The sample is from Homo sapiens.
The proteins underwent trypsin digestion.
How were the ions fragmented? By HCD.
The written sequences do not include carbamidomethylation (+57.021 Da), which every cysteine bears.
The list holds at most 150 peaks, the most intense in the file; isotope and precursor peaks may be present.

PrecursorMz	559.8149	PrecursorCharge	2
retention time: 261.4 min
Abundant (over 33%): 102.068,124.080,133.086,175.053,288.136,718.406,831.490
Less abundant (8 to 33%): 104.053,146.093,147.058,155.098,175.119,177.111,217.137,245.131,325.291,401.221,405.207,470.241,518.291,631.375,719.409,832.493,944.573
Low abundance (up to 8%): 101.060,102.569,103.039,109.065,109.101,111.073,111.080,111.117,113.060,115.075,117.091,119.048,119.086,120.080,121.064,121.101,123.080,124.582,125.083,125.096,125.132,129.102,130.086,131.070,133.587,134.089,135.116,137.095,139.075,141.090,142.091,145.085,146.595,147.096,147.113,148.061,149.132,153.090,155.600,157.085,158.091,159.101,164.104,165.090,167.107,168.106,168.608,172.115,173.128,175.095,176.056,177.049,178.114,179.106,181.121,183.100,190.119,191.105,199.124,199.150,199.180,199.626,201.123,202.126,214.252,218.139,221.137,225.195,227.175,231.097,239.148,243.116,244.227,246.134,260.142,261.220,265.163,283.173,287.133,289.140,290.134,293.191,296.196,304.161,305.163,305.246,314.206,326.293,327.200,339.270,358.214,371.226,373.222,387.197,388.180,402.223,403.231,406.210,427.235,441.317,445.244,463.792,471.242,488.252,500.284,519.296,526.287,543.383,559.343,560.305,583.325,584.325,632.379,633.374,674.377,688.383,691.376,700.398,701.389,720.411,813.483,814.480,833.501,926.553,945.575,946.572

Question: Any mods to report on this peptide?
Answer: Yes. Present: carbamylation on the N-terminus.

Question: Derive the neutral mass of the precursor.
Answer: 1117.615 Da, the result of (m/z minus 1.00728) times 2.

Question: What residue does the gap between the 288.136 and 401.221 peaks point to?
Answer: The peaks are 113.085 apart, matching leucine or isoleucine (L/I) with residue mass 113.084.

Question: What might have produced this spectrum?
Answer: (+43.01)-MLISILTER - 99%

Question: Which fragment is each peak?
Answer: 175.12 (y1) | 304.16 (y2) | 405.21 (y3) | 518.29 (y4) | 631.38 (y5) | 718.41 (y6) | 831.49 (y7) | 944.57 (y8) | 175.05 (b1) | 288.14 (b2) | 401.22 (b3) | 488.25 (b4) | 158.09 (y1-NH3) | 287.13 (y2-NH3) | 387.20 (y3-H2O) | 388.18 (y3-NH3) | 500.28 (y4-H2O) | 700.40 (y6-H2O) | 813.48 (y7-H2O) | 470.24 (b4-H2O) | 583.33 (b5-H2O) | 147.06 (a1) | 260.14 (a2) | 373.22 (a3) | 173.13 (int IS-CO) | 199.18 (int LI-CO) | 201.12 (int IS) | 227.18 (int LI) | 231.10 (int TE) | 296.20 (int LIS-H2O) | 314.21 (int LIS) | 104.05 (M immonium) | 148.06 (a1 13C) | 176.06 (b1 13C) | 202.13 (int IS 13C) | 289.14 (b2 13C) | 305.16 (y2 13C) | 402.22 (b3 13C) | 406.21 (y3 13C) | 471.24 (b4-H2O 13C) | 519.30 (y4 13C) | 584.33 (b5-H2O 13C) | 632.38 (y5 13C) | 719.41 (y6 13C) | 720.41 (y6 13C2) | 814.48 (y7-H2O 13C) | 832.49 (y7 13C) | 833.50 (y7 13C2) | 945.58 (y8 13C) | 946.57 (y8 13C2)

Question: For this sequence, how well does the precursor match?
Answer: A theoretical m/z of 559.8155 puts the error at -1.1 ppm.

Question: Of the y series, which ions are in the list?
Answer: y1, y2, y3, y4, y5, y6, y7 and y8.

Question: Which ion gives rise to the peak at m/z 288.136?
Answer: The m/z 288.136 peak is b2, meaning the first 2 residues (ML), charge 1+.

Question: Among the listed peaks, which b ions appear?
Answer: b1, b2, b3 and b4.